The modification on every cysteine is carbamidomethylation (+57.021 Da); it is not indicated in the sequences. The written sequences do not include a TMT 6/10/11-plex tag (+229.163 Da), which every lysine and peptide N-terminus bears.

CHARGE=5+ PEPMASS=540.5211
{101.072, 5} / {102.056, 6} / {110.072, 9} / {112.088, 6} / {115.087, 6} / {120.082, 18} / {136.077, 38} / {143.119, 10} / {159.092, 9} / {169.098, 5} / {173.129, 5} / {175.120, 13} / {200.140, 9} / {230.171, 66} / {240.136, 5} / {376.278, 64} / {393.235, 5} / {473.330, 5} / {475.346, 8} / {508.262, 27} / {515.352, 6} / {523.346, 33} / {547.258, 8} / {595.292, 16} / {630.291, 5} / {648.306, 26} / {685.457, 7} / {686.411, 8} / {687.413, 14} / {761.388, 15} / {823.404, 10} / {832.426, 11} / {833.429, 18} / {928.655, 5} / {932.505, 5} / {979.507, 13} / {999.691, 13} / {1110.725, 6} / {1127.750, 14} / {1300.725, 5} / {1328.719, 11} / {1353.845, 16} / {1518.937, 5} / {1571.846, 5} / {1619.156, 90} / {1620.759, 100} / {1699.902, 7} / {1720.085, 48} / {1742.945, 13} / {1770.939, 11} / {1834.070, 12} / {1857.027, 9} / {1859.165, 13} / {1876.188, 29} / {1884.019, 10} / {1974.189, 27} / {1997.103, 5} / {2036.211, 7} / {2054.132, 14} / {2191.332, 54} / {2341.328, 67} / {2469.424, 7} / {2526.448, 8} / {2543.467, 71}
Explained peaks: 376.28 y1 +K, 928.66 y6, 999.69 y7 +A, 1127.75 y8 +Q, 1353.85 y10 +PE, 1720.09 y13 +PLR, 1876.19 y14 +R, 2191.33 y17 +SLD, 393.24 b1 +Y, 508.26 b2 +D, 595.29 b3 +S, 823.40 b5 +LD, 979.51 b6 +R, 1571.85 b11, 1699.90 b12 +Q, 1770.94 b13 +A, 1884.02 b14 +I, 1997.10 b15 +L, 2054.13 b16 +G, 515.35 y2-NH3, 685.46 y4-NH3, 1110.73 y8-NH3, 1859.17 y14-NH3, 1974.19 y15-NH3, 1328.72 b9-NH3, 1742.95 a13, 523.35 internal-RPLR, 101.07 immonium Q, 102.06 immonium E, 112.09 immonium R-NH3, 136.08 immonium Y, 230.17 tag ion
Peptide call: YDSLDRPLRPEQAILGLRK
Confidence: confident, 99%
Other possibilities: nothing close
Modified residues: only the fixed ones | Theoretical neutral mass: 2697.5696 Da | Precursor error: -0.2 ppm | Share of listed intensity explained: 50% | Backbone bonds with an ion: 13 of 18 | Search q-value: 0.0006 | From protein: 3-isopropylmalate dehydrogenase (leuB3, Q0K8H0) | Location: 73-91 | Measured neutral mass: 2697.569 Da

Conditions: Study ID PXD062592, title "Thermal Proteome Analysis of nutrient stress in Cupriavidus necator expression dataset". The sample was obtained from Cupriavidus necator H16. The sample: strain: H16; material: cells. Digestion was done with trypsin. Instrument | Q Exactive. These are deconvoluted peaks, so an ion of higher charge, the precursor included, can appear at its 1+ m/z.